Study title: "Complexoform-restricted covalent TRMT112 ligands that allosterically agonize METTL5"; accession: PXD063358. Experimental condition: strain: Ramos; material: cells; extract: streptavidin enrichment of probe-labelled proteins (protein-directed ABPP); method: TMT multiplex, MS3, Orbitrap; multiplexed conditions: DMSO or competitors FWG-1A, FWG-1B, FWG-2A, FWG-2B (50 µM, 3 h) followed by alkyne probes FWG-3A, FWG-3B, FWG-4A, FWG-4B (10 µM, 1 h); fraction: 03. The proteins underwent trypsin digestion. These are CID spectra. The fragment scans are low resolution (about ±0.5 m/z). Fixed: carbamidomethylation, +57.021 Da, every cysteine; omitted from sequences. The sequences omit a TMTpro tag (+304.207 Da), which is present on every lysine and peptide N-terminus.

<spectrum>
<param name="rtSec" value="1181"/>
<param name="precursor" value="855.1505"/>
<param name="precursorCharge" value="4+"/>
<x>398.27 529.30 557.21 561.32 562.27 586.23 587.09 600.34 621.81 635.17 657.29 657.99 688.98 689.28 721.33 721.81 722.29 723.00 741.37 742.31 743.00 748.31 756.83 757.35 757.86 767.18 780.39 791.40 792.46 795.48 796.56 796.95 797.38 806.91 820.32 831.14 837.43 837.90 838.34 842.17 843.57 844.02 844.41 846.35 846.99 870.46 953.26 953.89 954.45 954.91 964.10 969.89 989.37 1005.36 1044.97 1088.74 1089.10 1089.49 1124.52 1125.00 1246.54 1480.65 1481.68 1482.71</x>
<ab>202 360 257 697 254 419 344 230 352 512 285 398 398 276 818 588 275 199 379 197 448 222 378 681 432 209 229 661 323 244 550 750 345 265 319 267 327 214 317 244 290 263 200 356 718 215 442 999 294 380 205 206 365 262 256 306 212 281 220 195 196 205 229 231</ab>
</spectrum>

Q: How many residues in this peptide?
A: Peptide length = 31 residues.

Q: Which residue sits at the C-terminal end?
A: R, that is, arginine.

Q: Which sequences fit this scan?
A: AGQPHSSSDAAQAPAEQPHSSSDAAQAPCPR
Confidence: confident, 99%
Competing matches: nothing close

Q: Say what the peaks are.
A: 398.27: b5^2+, 529.30: y4, 561.32: b3, 562.27: b3 isotope, 586.23: b9^2+, 600.34: y5, 621.81: b10^2+, 657.29: b11^2+, 721.33: b12^2+, 756.83: b13^2+, 795.48: b5, 846.35: y25^3+, 870.46: y8, 953.89: y18^2+, 964.10: b27^3+, 969.89: b17^2+, 989.37: y19^2+, 1088.74: y21^2+, 1246.54: y12, 1480.65: y14, 1481.68: y14 isotope

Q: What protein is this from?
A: DNA-3-methyladenine glycosylase (MPG, P29372), residues 28 to 58.